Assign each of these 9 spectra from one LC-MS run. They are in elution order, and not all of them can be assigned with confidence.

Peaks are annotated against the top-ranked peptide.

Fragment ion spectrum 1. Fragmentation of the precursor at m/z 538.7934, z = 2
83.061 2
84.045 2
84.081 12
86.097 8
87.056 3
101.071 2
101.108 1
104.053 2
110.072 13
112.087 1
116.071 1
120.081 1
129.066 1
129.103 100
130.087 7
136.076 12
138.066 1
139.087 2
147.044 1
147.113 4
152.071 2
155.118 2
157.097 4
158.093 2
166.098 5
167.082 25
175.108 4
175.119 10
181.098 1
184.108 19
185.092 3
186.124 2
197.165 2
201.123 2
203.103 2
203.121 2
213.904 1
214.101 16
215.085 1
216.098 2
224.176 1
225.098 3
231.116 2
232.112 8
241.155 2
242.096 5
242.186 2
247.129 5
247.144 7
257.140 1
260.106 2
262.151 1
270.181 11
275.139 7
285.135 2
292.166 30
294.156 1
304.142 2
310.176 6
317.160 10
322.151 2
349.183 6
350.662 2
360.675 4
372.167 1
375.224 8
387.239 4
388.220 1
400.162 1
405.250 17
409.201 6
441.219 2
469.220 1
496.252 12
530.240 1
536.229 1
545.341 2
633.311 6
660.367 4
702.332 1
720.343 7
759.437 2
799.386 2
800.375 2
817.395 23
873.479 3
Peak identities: 175.119 = y(1) +R, 545.341 = y(4) +ELK, 660.367 = y(5) +D, 759.437 = y(6) +V, 873.479 = y(7) +N, 203.103 = b(2) +TT, 158.093 = y(1)-NH3, 185.092 = b(2)-H2O, 175.108 = a(2), 84.045 = imm E-H2O, 84.081 = imm K-NH3, 86.097 = imm L/I, 87.056 = imm N, 101.108 = imm K, 112.087 = imm R-NH3
Putative peptide: TTNVDELKR isolated at M+1
Posterior probability: 0.80
Precursor neutral mass: 1075.572 Da (M+1 peak)

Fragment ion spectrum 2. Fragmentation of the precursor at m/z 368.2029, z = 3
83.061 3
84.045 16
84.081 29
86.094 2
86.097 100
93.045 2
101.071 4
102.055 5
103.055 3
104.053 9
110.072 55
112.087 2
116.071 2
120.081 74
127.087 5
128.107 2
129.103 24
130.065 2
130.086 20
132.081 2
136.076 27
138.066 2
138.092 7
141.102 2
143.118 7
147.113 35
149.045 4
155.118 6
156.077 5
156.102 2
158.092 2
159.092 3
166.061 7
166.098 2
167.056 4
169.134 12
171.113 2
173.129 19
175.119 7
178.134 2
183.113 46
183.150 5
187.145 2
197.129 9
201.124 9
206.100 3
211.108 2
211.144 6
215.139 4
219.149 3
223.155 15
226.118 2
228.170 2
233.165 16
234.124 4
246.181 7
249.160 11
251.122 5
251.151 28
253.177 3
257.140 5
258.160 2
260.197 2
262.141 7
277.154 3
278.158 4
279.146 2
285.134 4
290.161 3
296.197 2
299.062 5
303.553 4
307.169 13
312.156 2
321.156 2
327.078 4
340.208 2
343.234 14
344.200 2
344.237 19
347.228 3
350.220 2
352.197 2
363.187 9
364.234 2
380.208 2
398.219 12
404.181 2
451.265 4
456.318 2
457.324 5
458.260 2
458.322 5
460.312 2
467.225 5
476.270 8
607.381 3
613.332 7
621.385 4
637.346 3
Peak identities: 147.113 = y(1) +K, 262.141 = y(2) +D, 363.187 = y(3) +T, 476.270 = y(4) +L, 613.332 = y(5) +H, 307.169 = y(5)++, 129.103 = y(1)-H2O, 130.086 = y(1)-NH3, 458.260 = y(4)-H2O, 211.108 = b(2)-H2O, 102.055 = a(1), 201.124 = a(2), 352.197 = HLT internal, 364.234 = IHL internal, 398.219 = FIH internal, 467.225 = HLTD internal, 84.045 = imm E-H2O, 84.081 = imm K-NH3, 86.097 = imm L/I, 110.072 = imm H, 120.081 = imm F
Putative peptide: EVFIHLTDK isolated at M+1
Posterior probability: 0.75
Precursor neutral mass: 1101.587 Da (M+1 peak)

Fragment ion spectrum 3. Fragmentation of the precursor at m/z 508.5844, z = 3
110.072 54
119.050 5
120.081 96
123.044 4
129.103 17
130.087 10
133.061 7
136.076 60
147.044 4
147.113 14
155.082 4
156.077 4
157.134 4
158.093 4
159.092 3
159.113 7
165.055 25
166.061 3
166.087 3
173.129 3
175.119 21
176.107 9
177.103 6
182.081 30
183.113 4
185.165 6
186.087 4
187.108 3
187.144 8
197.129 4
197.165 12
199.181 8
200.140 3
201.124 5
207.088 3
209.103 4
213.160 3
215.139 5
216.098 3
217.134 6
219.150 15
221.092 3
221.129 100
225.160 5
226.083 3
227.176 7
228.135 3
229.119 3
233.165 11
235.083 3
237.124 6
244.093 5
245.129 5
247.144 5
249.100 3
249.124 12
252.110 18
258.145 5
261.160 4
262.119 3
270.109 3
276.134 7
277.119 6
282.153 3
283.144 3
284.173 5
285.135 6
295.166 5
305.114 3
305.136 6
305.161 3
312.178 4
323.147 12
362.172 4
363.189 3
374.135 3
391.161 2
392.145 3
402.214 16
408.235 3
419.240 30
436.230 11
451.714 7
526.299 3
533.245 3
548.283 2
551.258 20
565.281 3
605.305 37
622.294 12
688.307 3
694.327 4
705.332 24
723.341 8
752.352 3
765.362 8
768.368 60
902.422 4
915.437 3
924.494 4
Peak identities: 147.113 = y(1) +K, 363.189 = y(3) +SE, 565.281 = y(5) +TT, 283.144 = y(5)++, 694.327 = y(6) +E, 765.362 = y(7) +A, 902.422 = y(8) +H, 451.714 = y(8)++, 261.160 = b(2) +IF, 129.103 = y(1)-H2O, 130.087 = y(1)-NH3, 258.145 = y(2)-H2O, 233.165 = a(2), 362.172 = FVD internal, 110.072 = imm H, 120.081 = imm F
Putative peptide: IFVDFHAETTSEK
Posterior probability: 0.90
Mods: none | Chemical formula: C69H102N16O23 | Precursor mass error: +0.7 ppm | Backbone bonds with an ion: 7 of 12 | Precursor neutral mass: 1522.731 Da

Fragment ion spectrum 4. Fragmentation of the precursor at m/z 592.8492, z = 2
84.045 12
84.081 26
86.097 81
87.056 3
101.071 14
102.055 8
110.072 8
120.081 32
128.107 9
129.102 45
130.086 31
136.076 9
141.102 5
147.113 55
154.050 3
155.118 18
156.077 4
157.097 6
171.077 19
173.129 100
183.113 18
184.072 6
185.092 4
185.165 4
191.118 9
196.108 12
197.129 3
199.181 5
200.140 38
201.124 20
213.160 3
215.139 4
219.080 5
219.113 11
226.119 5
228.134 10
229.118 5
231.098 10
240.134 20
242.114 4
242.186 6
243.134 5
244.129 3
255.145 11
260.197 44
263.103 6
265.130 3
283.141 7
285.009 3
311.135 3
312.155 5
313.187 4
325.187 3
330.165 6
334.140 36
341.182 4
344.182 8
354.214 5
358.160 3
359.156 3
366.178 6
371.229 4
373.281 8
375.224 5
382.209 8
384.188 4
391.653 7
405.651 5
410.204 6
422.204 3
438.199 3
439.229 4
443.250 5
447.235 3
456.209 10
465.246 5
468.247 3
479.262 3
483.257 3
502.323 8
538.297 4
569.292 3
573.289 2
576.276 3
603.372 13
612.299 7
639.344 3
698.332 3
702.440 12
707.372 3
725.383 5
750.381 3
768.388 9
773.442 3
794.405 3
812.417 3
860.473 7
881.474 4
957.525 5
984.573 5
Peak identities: 147.113 = y(1) +K, 260.197 = y(2) +I, 373.281 = y(3) +I, 502.323 = y(4) +E, 603.372 = y(5) +T, 702.440 = y(6) +V, 984.573 = y(10), 201.124 = b(2) +TV, 384.188 = b(5) +GS[Dehydrated]G, 483.257 = b(6) +V, 812.417 = b(9) +VTE, 129.102 = y(1)-H2O, 130.086 = y(1)-NH3, 242.186 = y(2)-H2O, 183.113 = b(2)-H2O, 240.134 = b(3)-H2O, 366.178 = b(5)-H2O, 465.246 = b(6)-H2O, 794.405 = b(9)-H2O, 173.129 = a(2), 157.097 = VG internal, 184.072 = GS[Dehydrated]G internal, 215.139 = EI-CO internal, 226.119 = VGS[Dehydrated] internal, 231.098 = TE internal, 243.134 = EI internal, 283.141 = VGS[Dehydrated]G internal, 312.155 = VTE-H2O internal, 325.187 = S[Dehydrated]GVV internal, 330.165 = VTE internal, 344.182 = TEI internal, 443.250 = VTEI internal, 84.045 = imm E-H2O, 84.081 = imm K-NH3, 86.097 = imm L/I, 102.055 = imm E
Putative peptide: TVGS[Dehydrated]GVVTEIIK
Posterior probability: 0.40
Also possible: T[Dehydrated]VGSGVVTEIIK 0.35
Localization is not certain.
Precursor neutral mass: 1183.684 Da

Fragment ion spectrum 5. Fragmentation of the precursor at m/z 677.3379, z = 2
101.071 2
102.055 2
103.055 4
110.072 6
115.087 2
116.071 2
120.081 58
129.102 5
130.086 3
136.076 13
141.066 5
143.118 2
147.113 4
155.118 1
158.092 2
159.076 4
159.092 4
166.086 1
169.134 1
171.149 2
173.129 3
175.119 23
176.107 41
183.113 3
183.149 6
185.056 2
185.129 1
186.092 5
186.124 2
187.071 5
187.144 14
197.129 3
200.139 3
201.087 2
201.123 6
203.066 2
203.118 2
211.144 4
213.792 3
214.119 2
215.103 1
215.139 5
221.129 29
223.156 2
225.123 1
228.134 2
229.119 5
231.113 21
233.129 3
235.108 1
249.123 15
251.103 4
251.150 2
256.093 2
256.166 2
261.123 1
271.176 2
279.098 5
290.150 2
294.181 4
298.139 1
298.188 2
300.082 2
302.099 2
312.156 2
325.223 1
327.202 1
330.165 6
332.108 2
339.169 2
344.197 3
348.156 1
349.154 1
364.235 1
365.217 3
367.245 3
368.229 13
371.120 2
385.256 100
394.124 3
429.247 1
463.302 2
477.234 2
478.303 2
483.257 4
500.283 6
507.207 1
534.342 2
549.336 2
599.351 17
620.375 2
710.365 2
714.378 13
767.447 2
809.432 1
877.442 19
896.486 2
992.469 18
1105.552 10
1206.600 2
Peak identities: 175.119 = y(1) +R, 385.256 = y(3) +PI, 500.283 = y(4) +D, 599.351 = y(5) +V, 714.378 = y(6) +D, 877.442 = y(7) +Y, 992.469 = y(8) +D, 1105.552 = y(9) +L, 1206.600 = y(10) +T, 249.123 = b(2) +FT, 477.234 = b(4) +LD, 158.092 = y(1)-NH3, 271.176 = y(2)-NH3, 367.245 = y(3)-H2O, 368.229 = y(3)-NH3, 483.257 = y(4)-NH3, 231.113 = b(2)-H2O, 344.197 = b(3)-H2O, 221.129 = a(2), 183.149 = PI-CO internal, 187.144 = TL-CO internal, 197.129 = TL-H2O internal, 201.123 = LD-CO internal, 211.144 = PI internal, 215.103 = DV internal, 215.139 = TL internal, 229.119 = LD internal, 251.103 = DY-CO internal, 279.098 = DY internal, 312.156 = VDP internal, 330.165 = TLD internal, 394.124 = DYD internal, 507.207 = LDYD internal, 120.081 = imm F, 136.076 = imm Y
Putative peptide: FTLDYDVDPIR
Posterior probability: 0.99
Mods: none | Chemical formula: C62H92N14O20 | Precursor mass error: +0.0 ppm | Backbone bonds with an ion: 9 of 10 | From protein: Uncharacterized epimerase/dehydratase SAV0553 (SAV0553, Q99W56) | Taxon: Staphylococcus aureus | Precursor neutral mass: 1352.661 Da

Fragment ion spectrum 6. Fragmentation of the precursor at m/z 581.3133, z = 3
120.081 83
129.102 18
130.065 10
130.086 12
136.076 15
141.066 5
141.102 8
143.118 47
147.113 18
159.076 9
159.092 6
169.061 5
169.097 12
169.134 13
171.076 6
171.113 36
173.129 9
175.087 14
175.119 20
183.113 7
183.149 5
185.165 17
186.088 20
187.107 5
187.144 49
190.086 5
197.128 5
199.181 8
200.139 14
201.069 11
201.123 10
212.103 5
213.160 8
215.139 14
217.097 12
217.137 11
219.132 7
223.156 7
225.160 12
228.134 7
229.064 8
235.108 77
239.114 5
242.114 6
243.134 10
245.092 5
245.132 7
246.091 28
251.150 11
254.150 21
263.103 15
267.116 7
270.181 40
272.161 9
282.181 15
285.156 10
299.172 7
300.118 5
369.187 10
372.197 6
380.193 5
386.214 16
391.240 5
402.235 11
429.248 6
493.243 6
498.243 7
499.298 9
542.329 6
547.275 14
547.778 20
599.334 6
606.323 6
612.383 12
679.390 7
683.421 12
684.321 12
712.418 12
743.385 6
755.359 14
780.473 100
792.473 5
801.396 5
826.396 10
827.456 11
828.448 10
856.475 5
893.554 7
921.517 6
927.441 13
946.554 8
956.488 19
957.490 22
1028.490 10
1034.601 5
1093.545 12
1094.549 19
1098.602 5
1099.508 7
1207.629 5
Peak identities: 147.113 = y(1) +K, 493.243 = y(5), 606.323 = y(6) +L, 743.385 = y(7) +H, 372.197 = y(7)++, 856.475 = y(8) +L, 1098.602 = y(10) +LE, 599.334 = y(11)++ +V, 246.091 = b(2) +MN, 129.102 = y(1)-H2O, 130.086 = y(1)-NH3, 200.139 = y(2)-H2O, 201.123 = y(2)-NH3, 272.161 = y(3)-NH3, 429.248 = y(5)-CH4SO, 542.329 = y(6)-CH4SO, 679.390 = y(7)-CH4SO, 792.473 = y(8)-CH4SO, 921.517 = y(9)-CH4SO, 1034.601 = y(10)-CH4SO, 229.064 = b(2)-NH3
Putative peptide: MNIGQVLELHLGM[Oxidation]AAK isolated at M+1
Posterior probability: 0.90
Mods: oxidation on M13 | Chemical formula: C75H129N21O22S2 | Backbone bonds with an ion: 8 of 15 | From protein: DNA-directed RNA polymerase subunit beta (rpoB, Q932F8) | Taxon: Staphylococcus aureus | Precursor neutral mass: 1740.918 Da (M+1 peak)

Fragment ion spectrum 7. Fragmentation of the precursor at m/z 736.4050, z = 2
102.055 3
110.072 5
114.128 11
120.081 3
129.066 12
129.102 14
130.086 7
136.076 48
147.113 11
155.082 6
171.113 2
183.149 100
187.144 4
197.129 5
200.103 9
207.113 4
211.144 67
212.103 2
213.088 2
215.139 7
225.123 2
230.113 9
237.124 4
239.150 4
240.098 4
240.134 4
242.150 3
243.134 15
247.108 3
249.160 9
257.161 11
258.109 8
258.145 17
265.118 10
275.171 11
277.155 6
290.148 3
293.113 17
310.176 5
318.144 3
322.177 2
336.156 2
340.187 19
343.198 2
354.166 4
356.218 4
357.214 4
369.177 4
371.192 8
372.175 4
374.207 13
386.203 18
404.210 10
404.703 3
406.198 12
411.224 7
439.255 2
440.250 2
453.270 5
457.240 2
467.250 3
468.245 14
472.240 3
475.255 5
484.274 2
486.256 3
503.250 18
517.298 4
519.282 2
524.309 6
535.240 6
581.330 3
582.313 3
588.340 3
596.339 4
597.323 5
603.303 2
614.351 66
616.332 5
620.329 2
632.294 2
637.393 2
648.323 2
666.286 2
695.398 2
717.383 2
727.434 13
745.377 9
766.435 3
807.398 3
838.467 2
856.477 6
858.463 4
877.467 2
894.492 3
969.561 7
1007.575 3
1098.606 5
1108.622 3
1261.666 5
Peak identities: 147.113 = y(1) +K, 275.171 = y(2) +Q, 404.210 = y(3) +E, 517.298 = y(4) +L, 614.351 = y(5) +P, 727.434 = y(6) +L, 856.477 = y(7) +E, 969.561 = y(8) +L, 1098.606 = y(9) +E, 1261.666 = y(10) +Y, 211.144 = b(2) +PL, 374.207 = b(3) +Y, 503.250 = b(4) +E, 616.332 = b(5) +L, 745.377 = b(6) +E, 858.463 = b(7) +L, 129.102 = y(1)-H2O, 130.086 = y(1)-NH3, 257.161 = y(2)-H2O, 258.145 = y(2)-NH3, 386.203 = y(3)-H2O, 596.339 = y(5)-H2O, 597.323 = y(5)-NH3, 838.467 = y(7)-H2O, 183.149 = a(2), 475.255 = a(4), 588.340 = a(5), 717.383 = a(6), 215.139 = EL-CO internal, 225.123 = EL-H2O internal, 230.113 = EQ-CO internal, 240.098 = EQ-H2O internal, 243.134 = EL internal, 249.160 = LY-CO internal, 258.109 = EQ internal, 265.118 = YE-CO internal, 277.155 = LY internal, 293.113 = YE internal, 322.177 = ELP-H2O internal, 340.187 = ELP internal, 354.166 = ELE-H2O internal, 356.218 = LEL internal, 371.192 = LEQ internal, 372.175 = ELE internal, 406.198 = LYE internal, 453.270 = LELP internal, 468.245 = PLEQ internal, 519.282 = LYEL internal, 535.240 = YELE internal, 102.055 = imm E, 136.076 = imm Y
Putative peptide: PLYELELPLEQK
Posterior probability: 0.99
Mods: none | Chemical formula: C69H110N14O21 | Precursor mass error: -1.1 ppm | Backbone bonds with an ion: 10 of 11 | From protein: Formate--tetrahydrofolate ligase (fhs, Q99TD2) | Taxon: Staphylococcus aureus | Precursor neutral mass: 1470.795 Da

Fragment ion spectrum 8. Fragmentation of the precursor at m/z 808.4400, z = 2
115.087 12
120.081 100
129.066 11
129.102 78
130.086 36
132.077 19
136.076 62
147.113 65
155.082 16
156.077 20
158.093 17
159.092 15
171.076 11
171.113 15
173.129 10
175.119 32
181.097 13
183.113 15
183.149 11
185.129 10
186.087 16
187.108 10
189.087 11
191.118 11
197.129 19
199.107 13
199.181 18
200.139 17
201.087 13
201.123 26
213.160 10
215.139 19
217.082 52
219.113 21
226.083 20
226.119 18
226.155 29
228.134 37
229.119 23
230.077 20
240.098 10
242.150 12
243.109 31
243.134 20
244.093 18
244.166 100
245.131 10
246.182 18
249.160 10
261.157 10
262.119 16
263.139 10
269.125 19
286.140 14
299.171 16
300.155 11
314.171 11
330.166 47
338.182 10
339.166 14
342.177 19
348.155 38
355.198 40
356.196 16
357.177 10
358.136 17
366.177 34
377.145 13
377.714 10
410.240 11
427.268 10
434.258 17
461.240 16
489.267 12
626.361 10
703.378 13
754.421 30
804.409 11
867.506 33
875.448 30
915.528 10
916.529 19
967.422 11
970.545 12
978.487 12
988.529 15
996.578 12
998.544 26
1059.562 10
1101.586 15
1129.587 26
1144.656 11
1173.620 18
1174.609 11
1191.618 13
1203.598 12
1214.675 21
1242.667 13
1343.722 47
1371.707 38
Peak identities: 147.113 = y(1) +K, 244.166 = y(2) +P, 626.361 = b(5), 754.421 = b(6) +Q, 377.714 = b(6)++, 867.506 = b(7) +L, 434.258 = b(7)++, 998.544 = b(8) +M, 1129.587 = b(9) +M, 1242.667 = b(10) +L, 1371.707 = b(11) +E, 129.102 = y(1)-H2O, 130.086 = y(1)-NH3, 226.155 = y(2)-H2O, 355.198 = y(3)-H2O, 366.177 = y(6)-NH3++, 970.545 = a(8), 1101.586 = a(9), 1214.675 = a(10), 1343.722 = a(11), 339.166 = NEI-H2O internal, 357.177 = NEI internal
Putative peptide: RNEILQLMMLEPK isolated at M+1
Posterior probability: 0.99
Mods: none | Chemical formula: C70H123N19O20S2 | Backbone bonds with an ion: 8 of 12 | Precursor neutral mass: 1614.865 Da (M+1 peak)

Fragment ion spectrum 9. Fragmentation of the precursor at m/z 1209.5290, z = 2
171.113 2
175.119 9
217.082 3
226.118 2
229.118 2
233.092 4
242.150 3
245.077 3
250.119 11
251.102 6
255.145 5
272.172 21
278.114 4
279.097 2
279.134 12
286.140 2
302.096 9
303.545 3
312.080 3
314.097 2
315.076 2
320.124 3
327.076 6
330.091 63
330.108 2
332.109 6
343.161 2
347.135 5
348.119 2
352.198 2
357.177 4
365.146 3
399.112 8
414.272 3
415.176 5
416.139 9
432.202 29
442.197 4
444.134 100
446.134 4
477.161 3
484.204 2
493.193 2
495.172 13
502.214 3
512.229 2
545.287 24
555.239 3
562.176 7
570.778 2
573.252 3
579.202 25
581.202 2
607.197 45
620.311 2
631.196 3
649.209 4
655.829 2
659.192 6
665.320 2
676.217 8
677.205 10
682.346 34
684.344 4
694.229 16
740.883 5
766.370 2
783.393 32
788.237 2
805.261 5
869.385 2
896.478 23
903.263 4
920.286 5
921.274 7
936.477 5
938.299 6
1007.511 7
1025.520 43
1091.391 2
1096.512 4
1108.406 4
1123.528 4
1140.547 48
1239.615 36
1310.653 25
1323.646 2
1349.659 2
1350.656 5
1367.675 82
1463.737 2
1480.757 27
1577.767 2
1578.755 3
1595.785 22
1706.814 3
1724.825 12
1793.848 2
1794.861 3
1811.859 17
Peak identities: 175.119 = y(1) +R, 272.172 = y(2) +P, 432.202 = y(3) +C[Carbamidomethyl], 545.287 = y(4) +L, 682.346 = y(5) +H, 783.393 = y(6) +T, 896.478 = y(7) +L, 1025.520 = y(8) +E, 1140.547 = y(9) +D, 1239.615 = y(10) +V, 620.311 = y(10)++, 1310.653 = y(11) +A, 655.829 = y(11)++, 1367.675 = y(12) +G, 684.344 = y(12)++, 1480.757 = y(13) +L, 740.883 = y(13)++, 1595.785 = y(14) +D, 1724.825 = y(15) +E, 1811.859 = y(16) +S, 330.091 = b(2) +C[Pyro-carbamidomethyl]W, 444.134 = b(3) +N, 607.197 = b(4) +Y, 694.229 = b(5) +S, 938.299 = b(7) +ED, 1108.406 = b(9) +LG, 255.145 = y(2)-NH3, 415.176 = y(3)-NH3, 665.320 = y(5)-NH3, 766.370 = y(6)-NH3, 1007.511 = y(8)-H2O, 1123.528 = y(9)-NH3, 1349.659 = y(12)-H2O, 1350.656 = y(12)-NH3, 1463.737 = y(13)-NH3, 1577.767 = y(14)-H2O, 1578.755 = y(14)-NH3, 1706.814 = y(15)-H2O, 1793.848 = y(16)-H2O, 312.080 = b(2)-H2O, 676.217 = b(5)-H2O, 677.205 = b(5)-NH3, 805.261 = b(6)-H2O, 920.286 = b(7)-H2O, 921.274 = b(7)-NH3, 302.096 = a(2), 416.139 = a(3), 579.202 = a(4), 171.113 = LG internal, 217.082 = SE internal, 229.118 = DL internal, 233.092 = YS-H2O internal, 242.150 = LGA internal, 245.077 = ED internal, 250.119 = NY-CO internal, 251.102 = YS internal, 278.114 = NY internal, 286.140 = DLG internal, 314.097 = SED-H2O internal, 332.109 = SED internal, 343.161 = GAVD internal, 347.135 = NYS-H2O internal, 352.198 = LTH internal, 357.177 = DLGA internal, 365.146 = NYS internal, 495.172 = YSED internal, 512.229 = THLC[Carbamidomethyl] internal, 1794.861 = y(16)-H2O iso1
Putative peptide: C[Pyro-carbamidomethyl]WNYSEDLGAVDELTHLC[Carbamidomethyl]PR
Posterior probability: 0.75
Precursor neutral mass: 2417.043 Da

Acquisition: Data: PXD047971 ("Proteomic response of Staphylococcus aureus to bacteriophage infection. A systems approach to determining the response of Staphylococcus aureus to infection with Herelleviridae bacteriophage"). Species of origin: Staphylococcus aureus. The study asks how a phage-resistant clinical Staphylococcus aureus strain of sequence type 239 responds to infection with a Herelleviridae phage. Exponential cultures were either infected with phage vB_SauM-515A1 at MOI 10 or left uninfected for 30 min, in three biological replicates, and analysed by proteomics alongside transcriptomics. Experimental condition: strain: SA191REV (sequence type 239); material: cells; medium: LB. The proteins had been digested by trypsin. Spectra from Q Exactive HF.